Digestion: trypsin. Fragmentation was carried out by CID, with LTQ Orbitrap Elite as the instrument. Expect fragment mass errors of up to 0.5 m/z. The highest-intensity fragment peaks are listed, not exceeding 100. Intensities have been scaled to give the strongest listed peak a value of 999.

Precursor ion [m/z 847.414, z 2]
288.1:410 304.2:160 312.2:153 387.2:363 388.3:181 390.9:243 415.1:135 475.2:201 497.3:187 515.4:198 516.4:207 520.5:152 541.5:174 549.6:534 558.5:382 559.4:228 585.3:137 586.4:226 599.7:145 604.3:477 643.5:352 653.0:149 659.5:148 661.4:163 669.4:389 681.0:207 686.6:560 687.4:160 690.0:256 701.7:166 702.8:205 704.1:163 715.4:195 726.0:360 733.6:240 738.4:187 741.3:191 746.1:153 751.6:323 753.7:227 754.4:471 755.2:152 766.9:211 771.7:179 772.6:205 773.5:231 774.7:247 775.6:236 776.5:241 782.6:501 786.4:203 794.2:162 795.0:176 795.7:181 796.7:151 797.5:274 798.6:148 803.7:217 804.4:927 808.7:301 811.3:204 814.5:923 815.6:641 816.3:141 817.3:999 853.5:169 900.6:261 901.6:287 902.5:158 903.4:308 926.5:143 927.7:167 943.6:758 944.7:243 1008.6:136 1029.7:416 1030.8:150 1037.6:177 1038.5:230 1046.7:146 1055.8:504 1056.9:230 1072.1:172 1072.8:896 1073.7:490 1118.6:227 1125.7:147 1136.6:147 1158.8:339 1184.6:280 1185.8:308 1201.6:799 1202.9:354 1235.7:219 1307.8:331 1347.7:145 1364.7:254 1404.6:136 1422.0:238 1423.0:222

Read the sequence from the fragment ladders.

Precursor record: m/z 847.414 | charge 2+ | neutral mass 1692.813 Da.

y-ion series, C-terminus onward, starting at 19.018 (water plus a proton):
y2 288.1: +269.1 = perhaps L/I + R (order unknown)
y3 387.2: +99.1 = V
y? 558.5: +171.3 = perhaps G + N (order unknown)
y? 686.6: +128.1 = K/Q
y? 814.5: +127.9 = K/Q
y? 943.6: +129.1 = E
y? 1072.8: +129.2 = E
y? 1201.6: +128.8 = E
y? 1364.7: +163.1 = Y
y? 1422.0: +57.3 = G
Spacing between the final y ion and MH+: 271.8 = an unresolved gap

Start at 1.007 (a proton) and follow the b series from the N-terminus:
b? 1008.6: +1007.6 = an unresolved gap
b? 1136.6: +128.0 = K/Q
b? 1307.8: +171.2 = perhaps G + N (order unknown)
Gap from the last b ion to MH+ - H2O: 368.0 = an unresolved gap

Result: [271.8 Da]GYEEE(K/Q)(K/Q)[171.2 Da]V[269.1 Da], incomplete where a mass is shown.

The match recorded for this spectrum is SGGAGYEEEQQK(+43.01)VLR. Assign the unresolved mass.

271.8: SGGA, 272.112 by calculation
171.2: K(+43.01), 171.101 by calculation
269.1: LR, 269.185 by calculation
The peptide's calculated mass is 1692.807 Da.

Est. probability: 90%
Peak labels: [(288.1, "y2"), (387.2, "y3"), (558.5, "y4"), (686.6, "y5"), (814.5, "y6"), (943.6, "y7"), (1072.8, "y8"), (1201.6, "y9"), (1364.7, "y10"), (1422.0, "y11"), (1008.6, "b10"), (1136.6, "b11"), (1307.8, "b12"), (541.5, "y4-NH3"), (797.5, "y6-NH3"), (1184.6, "y9-NH3"), (1347.7, "y10-NH3"), (312.2, "b5-H2O"), (475.2, "b6-H2O"), (604.3, "b7-H2O"), (1118.6, "b11-H2O"), (687.4, "y5 isotope"), (798.6, "y6-NH3 isotope"), (944.7, "y7 isotope"), (1073.7, "y8 isotope"), (1423.0, "y11 isotope")]